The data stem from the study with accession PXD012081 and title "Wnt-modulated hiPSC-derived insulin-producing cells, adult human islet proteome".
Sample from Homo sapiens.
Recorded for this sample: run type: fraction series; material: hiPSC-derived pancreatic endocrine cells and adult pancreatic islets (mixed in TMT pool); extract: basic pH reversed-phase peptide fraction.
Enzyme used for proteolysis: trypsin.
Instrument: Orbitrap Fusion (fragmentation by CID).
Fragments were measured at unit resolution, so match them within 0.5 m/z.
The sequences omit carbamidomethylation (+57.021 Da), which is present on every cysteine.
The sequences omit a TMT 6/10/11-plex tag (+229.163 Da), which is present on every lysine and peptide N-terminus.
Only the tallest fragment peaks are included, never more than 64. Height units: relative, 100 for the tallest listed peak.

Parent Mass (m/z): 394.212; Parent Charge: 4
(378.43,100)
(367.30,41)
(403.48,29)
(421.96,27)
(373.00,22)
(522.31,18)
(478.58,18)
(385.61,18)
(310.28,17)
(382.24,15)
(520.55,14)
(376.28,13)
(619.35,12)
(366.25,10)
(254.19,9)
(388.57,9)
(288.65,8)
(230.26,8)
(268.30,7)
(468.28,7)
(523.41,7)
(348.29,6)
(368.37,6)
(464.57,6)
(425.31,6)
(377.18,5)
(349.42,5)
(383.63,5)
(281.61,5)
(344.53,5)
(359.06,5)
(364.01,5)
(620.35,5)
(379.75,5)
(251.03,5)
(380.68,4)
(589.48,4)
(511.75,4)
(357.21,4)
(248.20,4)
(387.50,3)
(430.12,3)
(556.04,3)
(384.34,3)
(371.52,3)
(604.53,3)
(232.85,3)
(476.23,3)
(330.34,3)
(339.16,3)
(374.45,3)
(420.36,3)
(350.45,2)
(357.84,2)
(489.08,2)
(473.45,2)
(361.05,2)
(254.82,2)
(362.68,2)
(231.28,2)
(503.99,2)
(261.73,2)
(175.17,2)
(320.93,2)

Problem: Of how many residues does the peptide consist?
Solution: Its length is 11 residues.

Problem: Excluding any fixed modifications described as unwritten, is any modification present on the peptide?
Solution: Yes, the peptide bears oxidation on M5.

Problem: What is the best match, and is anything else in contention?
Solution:
1) HPACM[Oxidation]LPPHLR: 0.99

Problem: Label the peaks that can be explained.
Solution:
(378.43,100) n/a
(367.30,41) b1
(403.48,29) y10 3+
(421.96,27) b5 2+
(373.00,22) n/a
(522.31,18) y4
(478.58,18) b6 2+
(385.61,18) n/a
(310.28,17) y5 2+
(382.24,15) n/a
(520.55,14) y8 2+
(376.28,13) n/a
(619.35,12) y5
(366.25,10) n/a
(254.19,9) n/a
(388.57,9) n/a
(288.65,8) n/a
(230.26,8) n/a
(268.30,7) n/a
(468.28,7) n/a
(523.41,7) y4 M+1
(348.29,6) n/a
(368.37,6) b1 M+1
(464.57,6) n/a
(425.31,6) y3
(377.18,5) n/a
(349.42,5) n/a
(383.63,5) n/a
(281.61,5) n/a
(344.53,5) n/a
(359.06,5) n/a
(364.01,5) n/a
(620.35,5) y5 M+1
(379.75,5) n/a
(251.03,5) n/a
(380.68,4) n/a
(589.48,4) n/a
(511.75,4) n/a
(357.21,4) n/a
(248.20,4) n/a
(387.50,3) n/a
(430.12,3) n/a
(556.04,3) n/a
(384.34,3) n/a
(371.52,3) n/a
(604.53,3) n/a
(232.85,3) n/a
(476.23,3) n/a
(330.34,3) n/a
(339.16,3) n/a
(374.45,3) n/a
(420.36,3) n/a
(350.45,2) n/a
(357.84,2) n/a
(489.08,2) n/a
(473.45,2) n/a
(361.05,2) n/a
(254.82,2) n/a
(362.68,2) n/a
(231.28,2) n/a
(503.99,2) n/a
(261.73,2) n/a
(175.17,2) y1
(320.93,2) n/a

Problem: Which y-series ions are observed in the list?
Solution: y1, y3, y4, y5, y8 and y10.

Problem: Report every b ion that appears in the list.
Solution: b1, b5 and b6.

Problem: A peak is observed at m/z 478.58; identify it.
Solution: Identity of m/z 478.58: b6 2+ - the first 6 residues (HPACML), charge 2+.

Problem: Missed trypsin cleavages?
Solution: None.